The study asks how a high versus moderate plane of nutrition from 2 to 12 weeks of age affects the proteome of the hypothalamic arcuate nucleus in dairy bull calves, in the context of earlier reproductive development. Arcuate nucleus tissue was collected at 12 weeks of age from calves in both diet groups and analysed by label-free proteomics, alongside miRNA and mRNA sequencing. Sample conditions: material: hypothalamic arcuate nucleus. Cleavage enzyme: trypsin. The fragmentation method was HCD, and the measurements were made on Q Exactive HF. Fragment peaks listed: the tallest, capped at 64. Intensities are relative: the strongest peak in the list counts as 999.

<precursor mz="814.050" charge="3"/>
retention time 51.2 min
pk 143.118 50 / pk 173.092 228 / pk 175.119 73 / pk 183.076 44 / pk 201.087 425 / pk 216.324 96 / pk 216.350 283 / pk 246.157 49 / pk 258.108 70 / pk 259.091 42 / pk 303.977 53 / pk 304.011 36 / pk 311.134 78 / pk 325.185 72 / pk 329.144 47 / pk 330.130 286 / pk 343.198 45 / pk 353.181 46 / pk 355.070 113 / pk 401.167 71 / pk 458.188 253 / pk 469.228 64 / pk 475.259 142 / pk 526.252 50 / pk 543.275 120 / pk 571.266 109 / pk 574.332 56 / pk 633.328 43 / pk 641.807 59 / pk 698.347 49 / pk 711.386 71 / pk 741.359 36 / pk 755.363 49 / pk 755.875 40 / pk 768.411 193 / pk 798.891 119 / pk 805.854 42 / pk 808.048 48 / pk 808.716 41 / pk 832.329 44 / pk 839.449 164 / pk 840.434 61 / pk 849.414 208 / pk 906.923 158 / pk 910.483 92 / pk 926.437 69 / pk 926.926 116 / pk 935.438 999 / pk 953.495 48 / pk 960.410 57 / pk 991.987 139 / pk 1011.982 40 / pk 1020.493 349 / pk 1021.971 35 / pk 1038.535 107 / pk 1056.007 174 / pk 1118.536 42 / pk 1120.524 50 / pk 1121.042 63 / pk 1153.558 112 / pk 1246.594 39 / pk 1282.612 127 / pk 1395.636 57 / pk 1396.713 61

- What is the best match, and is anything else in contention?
  AEEAGIGDTSNLEDQAAGHVTQAR - high, 99%

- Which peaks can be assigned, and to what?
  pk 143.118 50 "?" / pk 173.092 228 "a(2)+" / pk 175.119 73 "y(1)+" / pk 183.076 44 "b(2)-H2O+" / pk 201.087 425 "b(2)+" / pk 216.324 96 "?" / pk 216.350 283 "?" / pk 246.157 49 "y(2)+" / pk 258.108 70 "internal EAG" / pk 259.091 42 "internal EE" / pk 303.977 53 "?" / pk 304.011 36 "?" / pk 311.134 78 "?" / pk 325.185 72 "?" / pk 329.144 47 "?" / pk 330.130 286 "b(3)+" / pk 343.198 45 "?" / pk 353.181 46 "?" / pk 355.070 113 "?" / pk 401.167 71 "b(4)+" / pk 458.188 253 "b(5)+" / pk 469.228 64 "?" / pk 475.259 142 "y(4)+" / pk 526.252 50 "?" / pk 543.275 120 "a(6)+" / pk 571.266 109 "b(6)+" / pk 574.332 56 "y(5)+" / pk 633.328 43 "?" / pk 641.807 59 "y(12)++" / pk 698.347 49 "y(13)++" / pk 711.386 71 "y(6)+" / pk 741.359 36 "?" / pk 755.363 49 "y(14)++" / pk 755.875 40 "?" / pk 768.411 193 "y(7)+" / pk 798.891 119 "y(15)++" / pk 805.854 42 "?" / pk 808.048 48 "parent-H2O+++" / pk 808.716 41 "?" / pk 832.329 44 "?" / pk 839.449 164 "y(8)+" / pk 840.434 61 "?" / pk 849.414 208 "y(16)++" / pk 906.923 158 "y(17)++" / pk 910.483 92 "y(9)+" / pk 926.437 69 "y(18)-H2O++" / pk 926.926 116 "y(18)-NH3++" / pk 935.438 999 "y(18)++" / pk 953.495 48 "?" / pk 960.410 57 "?" / pk 991.987 139 "y(19)++" / pk 1011.982 40 "y(20)-NH3++" / pk 1020.493 349 "y(20)++" / pk 1021.971 35 "?" / pk 1038.535 107 "y(10)+" / pk 1056.007 174 "y(21)++" / pk 1118.536 42 "?" / pk 1120.524 50 "y(22)++" / pk 1121.042 63 "?" / pk 1153.558 112 "y(11)+" / pk 1246.594 39 "?" / pk 1282.612 127 "y(12)+" / pk 1395.636 57 "?" / pk 1396.713 61 "?"